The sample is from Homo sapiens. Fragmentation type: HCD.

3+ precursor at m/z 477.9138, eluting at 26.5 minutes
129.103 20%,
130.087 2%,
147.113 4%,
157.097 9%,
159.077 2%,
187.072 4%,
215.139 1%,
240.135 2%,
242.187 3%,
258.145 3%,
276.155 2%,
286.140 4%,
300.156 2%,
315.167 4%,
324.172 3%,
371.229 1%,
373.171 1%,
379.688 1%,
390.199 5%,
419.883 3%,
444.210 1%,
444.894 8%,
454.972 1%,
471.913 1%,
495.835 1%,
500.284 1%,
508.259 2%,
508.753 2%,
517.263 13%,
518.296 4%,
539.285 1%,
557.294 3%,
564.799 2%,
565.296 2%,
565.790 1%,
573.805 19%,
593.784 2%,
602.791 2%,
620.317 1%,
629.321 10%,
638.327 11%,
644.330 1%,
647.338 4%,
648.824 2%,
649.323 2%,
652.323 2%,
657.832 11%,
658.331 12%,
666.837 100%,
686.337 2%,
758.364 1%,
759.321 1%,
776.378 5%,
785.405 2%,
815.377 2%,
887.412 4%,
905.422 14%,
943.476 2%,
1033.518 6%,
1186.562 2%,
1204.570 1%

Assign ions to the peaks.
- y1 +K, 147.113
- y2 +E, 276.155
- y3 +N, 390.199
- y4 +K, 518.296
- y5 +E, 647.338
- y5++, 324.172
- y6 +E, 776.378
- y7 +E, 905.422
- y8 +K, 1033.518
- y8++, 517.263
- y9++ +I, 573.805
- y10++ +E, 638.327
- y11++ +G, 666.837
- y11+++, 444.894
- b2 +VG, 157.097
- b3 +E, 286.140
- b7, 785.405
- y1-NH3, 130.087
- y3-NH3, 373.171
- y4-H2O, 500.284
- y5-H2O, 629.321
- y5-H2O++, 315.167
- y6-H2O, 758.364
- y6-H2O++, 379.688
- y7-H2O, 887.412
- y7-H2O++, 444.210
- y8-H2O++, 508.259
- y8-NH3++, 508.753
- y9-H2O++, 564.799
- y9-NH3++, 565.296
- y11-H2O++, 657.832
- a2, 129.103
- a3, 258.145
- prec-H2O+++, 471.913
- GE-CO internal, 159.077
- GE internal, 187.072
- IK internal, 242.187
- GEI internal, 300.156
- EIK internal, 371.229
- y11-H2O++ iso1, 658.331

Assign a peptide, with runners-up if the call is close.
- VGEIKEEEKNEK, probability 99%